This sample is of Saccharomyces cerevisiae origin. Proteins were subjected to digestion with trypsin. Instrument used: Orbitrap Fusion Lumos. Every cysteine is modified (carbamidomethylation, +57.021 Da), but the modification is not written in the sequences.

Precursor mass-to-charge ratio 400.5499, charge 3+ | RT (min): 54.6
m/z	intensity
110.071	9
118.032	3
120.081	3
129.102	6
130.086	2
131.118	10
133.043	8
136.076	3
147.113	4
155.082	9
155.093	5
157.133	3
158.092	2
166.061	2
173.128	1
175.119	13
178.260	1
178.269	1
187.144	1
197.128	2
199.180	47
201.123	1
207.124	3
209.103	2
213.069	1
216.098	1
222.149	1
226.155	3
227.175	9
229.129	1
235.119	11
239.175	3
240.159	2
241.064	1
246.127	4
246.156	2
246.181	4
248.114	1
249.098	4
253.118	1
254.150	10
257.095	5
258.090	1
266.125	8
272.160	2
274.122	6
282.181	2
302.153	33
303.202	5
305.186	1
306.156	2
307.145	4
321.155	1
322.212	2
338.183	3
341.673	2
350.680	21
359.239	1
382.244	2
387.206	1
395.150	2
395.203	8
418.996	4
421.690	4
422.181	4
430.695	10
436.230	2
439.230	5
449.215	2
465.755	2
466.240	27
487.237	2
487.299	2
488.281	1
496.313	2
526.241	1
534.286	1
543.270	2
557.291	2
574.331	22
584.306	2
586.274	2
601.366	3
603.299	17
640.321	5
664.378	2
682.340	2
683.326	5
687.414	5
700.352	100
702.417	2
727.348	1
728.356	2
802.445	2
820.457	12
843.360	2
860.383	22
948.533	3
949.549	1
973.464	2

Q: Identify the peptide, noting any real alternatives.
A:
  IIICPHAGYR, 0.99

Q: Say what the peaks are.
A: [(110.071, "H immonium"), (133.043, "C(cam) immonium"), (136.076, "Y immonium"), (158.092, "y1-NH3+"), (175.119, "y1+"), (199.180, "a2+"), (207.124, "internal PH-CO"), (209.103, "internal HA"), (227.175, "b2+"), (235.119, "internal PH"), (246.127, "internal IC-CO"), (258.090, "internal CP"), (266.125, "internal HAG"), (274.122, "internal IC"), (302.153, "y5++"), (306.156, "internal PHA"), (321.155, "y2-NH3+"), (338.183, "y2+"), (350.680, "y6++"), (387.206, "internal IIC"), (395.150, "internal CPH"), (395.203, "y3+"), (422.181, "y7-NH3++"), (430.695, "y7++"), (449.215, "y4-NH3+"), (466.240, "y4+"), (487.237, "y8++"), (526.241, "internal PHAGY"), (586.274, "y5-NH3+"), (603.299, "y5+"), (683.326, "y6-NH3+"), (700.352, "y6+"), (843.360, "y7-NH3+"), (860.383, "y7+"), (973.464, "y8+")]

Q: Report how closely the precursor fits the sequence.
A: The m/z should be 400.5500 in theory, so the error is -0.2 ppm.

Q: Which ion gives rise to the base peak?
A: The peak at m/z 700.352 is y6+: the last 6 residues (PHAGYR), charge 1+.

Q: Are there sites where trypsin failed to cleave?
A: No missed cleavages.

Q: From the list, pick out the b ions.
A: b2.